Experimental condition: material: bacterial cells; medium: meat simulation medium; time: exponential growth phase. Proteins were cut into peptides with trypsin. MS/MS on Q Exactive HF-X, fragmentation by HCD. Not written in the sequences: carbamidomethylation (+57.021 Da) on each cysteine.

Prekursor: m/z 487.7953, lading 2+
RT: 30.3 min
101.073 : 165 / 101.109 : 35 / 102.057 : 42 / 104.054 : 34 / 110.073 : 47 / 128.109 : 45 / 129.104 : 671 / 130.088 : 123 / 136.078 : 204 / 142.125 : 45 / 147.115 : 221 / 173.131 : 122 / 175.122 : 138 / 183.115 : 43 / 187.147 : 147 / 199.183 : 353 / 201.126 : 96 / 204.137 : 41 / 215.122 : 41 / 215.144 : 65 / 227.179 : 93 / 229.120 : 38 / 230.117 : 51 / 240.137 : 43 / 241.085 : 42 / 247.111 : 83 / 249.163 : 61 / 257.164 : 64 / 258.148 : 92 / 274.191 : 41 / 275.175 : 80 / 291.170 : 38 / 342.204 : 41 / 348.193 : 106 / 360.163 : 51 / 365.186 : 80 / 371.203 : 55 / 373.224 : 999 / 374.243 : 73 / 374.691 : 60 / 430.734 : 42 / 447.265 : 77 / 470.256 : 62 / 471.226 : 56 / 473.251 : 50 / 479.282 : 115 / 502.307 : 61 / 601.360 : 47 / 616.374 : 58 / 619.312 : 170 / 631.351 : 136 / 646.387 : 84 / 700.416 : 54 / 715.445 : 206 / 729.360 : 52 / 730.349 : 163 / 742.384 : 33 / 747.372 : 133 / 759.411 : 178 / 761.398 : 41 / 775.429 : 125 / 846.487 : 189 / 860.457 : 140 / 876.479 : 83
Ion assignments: 101.07: imm Q, 101.11: a_1, 102.06: imm E, 104.05: imm M, 129.10: y_1-H2O, 130.09: y_1-NH3, 147.12: y_1, 257.16: y_2-H2O, 258.15: y_2-NH3, 275.18: y_2, 374.24: y_3, 479.28: prec-NH3^2+, 616.37: y_5, 700.42: b_6, 715.45: y_6, 846.49: y_7
Putative peptide: KMVEIVQK
Confidence: near certain, 99%
PTMs: none
Calculated monoisotopic mass: 973.5630 Da
Mass error: +13.3 ppm
Matched intensity: 31%
Bonds covered: 6 of 7
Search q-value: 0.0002
Measured neutral mass: 973.576 Da
Residues the ladder does not order: E4-I5